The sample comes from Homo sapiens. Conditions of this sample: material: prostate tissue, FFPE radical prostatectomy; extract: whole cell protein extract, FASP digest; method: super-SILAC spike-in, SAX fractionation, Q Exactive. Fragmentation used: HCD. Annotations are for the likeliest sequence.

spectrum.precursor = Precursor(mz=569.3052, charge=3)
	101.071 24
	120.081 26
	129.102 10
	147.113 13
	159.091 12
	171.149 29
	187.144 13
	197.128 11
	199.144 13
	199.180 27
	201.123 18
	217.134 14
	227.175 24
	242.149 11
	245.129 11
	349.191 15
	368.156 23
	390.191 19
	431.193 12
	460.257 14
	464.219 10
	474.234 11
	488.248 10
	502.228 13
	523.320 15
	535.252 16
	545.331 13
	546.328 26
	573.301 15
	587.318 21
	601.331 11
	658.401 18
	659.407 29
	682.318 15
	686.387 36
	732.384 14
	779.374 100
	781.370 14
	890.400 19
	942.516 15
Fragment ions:
| m/z | ion |
|---|---|
| 147.11 | y1 +K |
| 349.19 | y3 +AM |
| 464.22 | y4 +D |
| 535.25 | y5 +A |
| 682.32 | y6 +F |
| 779.37 | y7 +P |
| 390.19 | y7(2+) |
| 199.14 | b2 +VV |
| 573.30 | b6 |
| 686.39 | b7 +L |
| 129.10 | y1-H2O |
| 890.40 | y8-NH3 |
| 171.15 | a2 |
| 199.18 | internal LL-CO |
| 217.13 | internal PF-CO |
| 227.18 | internal LL |
| 242.15 | internal LQ |
| 245.13 | internal PF |
| 431.19 | internal PFAD |
| 502.23 | internal PFADA |
| 101.07 | immonium Q |
| 120.08 | immonium F |
Match: VVGPYGLLQPFADAMK, 0.99
PTMs: none; Molecular formula: C80H124N18O21S; Calculated monoisotopic mass: 1704.8909 Da; Mass error: +1.7 ppm; Share of listed intensity explained: 62%; Cleavages seen: 9 of 15; Taxon: Homo sapiens